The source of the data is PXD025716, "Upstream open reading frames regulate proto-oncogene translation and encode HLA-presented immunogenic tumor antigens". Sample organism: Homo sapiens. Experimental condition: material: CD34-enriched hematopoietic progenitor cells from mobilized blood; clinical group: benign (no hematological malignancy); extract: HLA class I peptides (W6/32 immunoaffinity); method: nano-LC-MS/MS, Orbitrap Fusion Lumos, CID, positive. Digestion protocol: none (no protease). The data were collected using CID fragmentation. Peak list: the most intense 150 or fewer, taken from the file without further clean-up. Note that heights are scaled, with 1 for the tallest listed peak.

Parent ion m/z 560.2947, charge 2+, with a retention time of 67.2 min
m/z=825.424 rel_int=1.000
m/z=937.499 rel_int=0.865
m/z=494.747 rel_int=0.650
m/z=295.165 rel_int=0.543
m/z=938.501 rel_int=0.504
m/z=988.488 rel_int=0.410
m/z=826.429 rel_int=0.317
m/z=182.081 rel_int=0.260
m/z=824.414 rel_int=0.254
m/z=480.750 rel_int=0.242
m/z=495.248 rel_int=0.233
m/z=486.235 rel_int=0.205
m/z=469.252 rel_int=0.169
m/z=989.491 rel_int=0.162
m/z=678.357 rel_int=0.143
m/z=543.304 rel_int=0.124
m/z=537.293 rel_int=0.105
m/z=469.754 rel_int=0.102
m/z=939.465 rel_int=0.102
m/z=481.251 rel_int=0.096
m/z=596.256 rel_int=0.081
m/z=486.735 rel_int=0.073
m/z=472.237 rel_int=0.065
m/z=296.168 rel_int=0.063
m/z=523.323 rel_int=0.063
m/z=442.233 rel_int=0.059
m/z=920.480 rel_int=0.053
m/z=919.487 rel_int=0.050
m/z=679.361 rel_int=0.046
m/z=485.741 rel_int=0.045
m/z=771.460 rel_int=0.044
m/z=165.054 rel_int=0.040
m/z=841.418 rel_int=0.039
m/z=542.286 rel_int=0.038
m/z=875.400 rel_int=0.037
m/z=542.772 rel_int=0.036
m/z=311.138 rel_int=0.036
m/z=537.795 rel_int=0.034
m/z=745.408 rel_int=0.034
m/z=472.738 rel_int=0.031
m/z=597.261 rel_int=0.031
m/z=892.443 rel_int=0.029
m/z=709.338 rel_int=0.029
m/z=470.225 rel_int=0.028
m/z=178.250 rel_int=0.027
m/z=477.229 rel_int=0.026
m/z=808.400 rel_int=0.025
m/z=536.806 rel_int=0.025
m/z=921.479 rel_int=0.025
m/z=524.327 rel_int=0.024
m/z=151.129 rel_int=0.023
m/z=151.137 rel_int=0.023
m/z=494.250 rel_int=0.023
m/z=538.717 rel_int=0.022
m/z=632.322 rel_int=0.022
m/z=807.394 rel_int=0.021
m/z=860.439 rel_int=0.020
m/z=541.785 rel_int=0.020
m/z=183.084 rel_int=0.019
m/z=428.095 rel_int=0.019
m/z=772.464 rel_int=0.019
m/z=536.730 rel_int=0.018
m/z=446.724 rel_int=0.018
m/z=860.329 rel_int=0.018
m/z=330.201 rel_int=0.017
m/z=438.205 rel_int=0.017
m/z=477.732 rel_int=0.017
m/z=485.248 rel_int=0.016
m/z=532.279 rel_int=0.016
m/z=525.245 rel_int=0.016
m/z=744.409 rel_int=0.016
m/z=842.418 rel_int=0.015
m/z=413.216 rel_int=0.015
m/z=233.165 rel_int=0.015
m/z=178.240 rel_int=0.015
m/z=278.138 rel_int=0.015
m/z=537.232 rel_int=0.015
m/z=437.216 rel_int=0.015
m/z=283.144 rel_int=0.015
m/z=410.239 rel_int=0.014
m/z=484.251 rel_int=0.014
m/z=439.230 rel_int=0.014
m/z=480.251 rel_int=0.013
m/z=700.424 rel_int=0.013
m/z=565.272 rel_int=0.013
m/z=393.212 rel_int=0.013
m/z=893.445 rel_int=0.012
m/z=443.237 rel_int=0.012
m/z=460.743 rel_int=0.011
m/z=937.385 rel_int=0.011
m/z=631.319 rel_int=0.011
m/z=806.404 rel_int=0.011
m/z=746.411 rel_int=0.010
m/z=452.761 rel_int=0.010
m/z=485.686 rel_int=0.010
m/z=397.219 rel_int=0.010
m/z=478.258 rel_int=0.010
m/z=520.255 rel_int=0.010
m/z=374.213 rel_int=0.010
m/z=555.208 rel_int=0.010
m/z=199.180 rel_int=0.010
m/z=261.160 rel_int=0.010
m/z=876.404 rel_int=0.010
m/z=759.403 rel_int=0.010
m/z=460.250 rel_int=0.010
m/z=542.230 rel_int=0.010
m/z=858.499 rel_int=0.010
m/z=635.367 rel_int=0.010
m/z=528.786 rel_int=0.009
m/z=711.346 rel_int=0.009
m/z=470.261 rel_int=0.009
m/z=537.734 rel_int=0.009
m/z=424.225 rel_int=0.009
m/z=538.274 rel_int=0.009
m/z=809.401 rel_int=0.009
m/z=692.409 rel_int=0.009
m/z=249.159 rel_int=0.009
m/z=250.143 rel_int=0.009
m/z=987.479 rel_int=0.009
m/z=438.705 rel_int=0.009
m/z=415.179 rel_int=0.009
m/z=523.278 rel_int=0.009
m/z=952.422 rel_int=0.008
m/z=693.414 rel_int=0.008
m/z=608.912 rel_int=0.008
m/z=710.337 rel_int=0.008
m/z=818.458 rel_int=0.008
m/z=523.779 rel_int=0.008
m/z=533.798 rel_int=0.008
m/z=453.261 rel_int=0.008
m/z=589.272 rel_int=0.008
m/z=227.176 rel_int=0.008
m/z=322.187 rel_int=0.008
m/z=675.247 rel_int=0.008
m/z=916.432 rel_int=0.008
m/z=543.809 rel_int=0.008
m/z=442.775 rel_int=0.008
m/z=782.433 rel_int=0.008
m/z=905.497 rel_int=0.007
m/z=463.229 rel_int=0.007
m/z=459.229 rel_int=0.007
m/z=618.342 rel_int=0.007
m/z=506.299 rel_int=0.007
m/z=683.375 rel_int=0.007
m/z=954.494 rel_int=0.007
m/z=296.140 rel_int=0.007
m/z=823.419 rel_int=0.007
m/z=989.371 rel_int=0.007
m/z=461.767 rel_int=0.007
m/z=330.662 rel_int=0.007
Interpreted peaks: int(LF-CO) at 233.165; int(LF) at 261.160; int(FY-CO) at 283.144; y2 at 295.165; y2 13C at 296.168; int(FY) at 311.138; b3 at 322.187; b7 2+ at 413.216; y3-H2O at 424.225; b4 at 437.216; y3 at 442.233; y3 13C at 443.237; y7-H2O 2+ at 459.229; b8-H2O 2+ at 485.741; b8-NH3 2+ at 486.235; b8-NH3 2+ 13C at 486.735; b8 2+ at 494.747; b8 2+ 13C at 495.248; b5 at 565.272; b6 at 678.357; b6 13C at 679.361; y5 at 683.375; b7-NH3 at 808.400; b7-NH3 13C at 809.401; b7 at 825.424; b7 13C at 826.429; b8 at 988.488; b8 13C at 989.491
Proposed peptides:
* ALHDQLFYL | 0.99
Mods: none | Precursor mass error: -1.1 ppm | Backbone bonds with an ion: 6 of 8 | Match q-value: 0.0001 | Protein: Prenylcysteine oxidase 1-like (PCYOX1L, Q8NBM8) | Location: 438-446 | Order not fixed by the main ion series: A1-H3
Looks chimeric with: QPAIIDGELY (2+, m/z 559.79): y1 at 182.081; b4 at 410.239; b5 at 523.323; y5 at 596.256; y6 at 709.338; b8 at 824.414; b9 at 937.499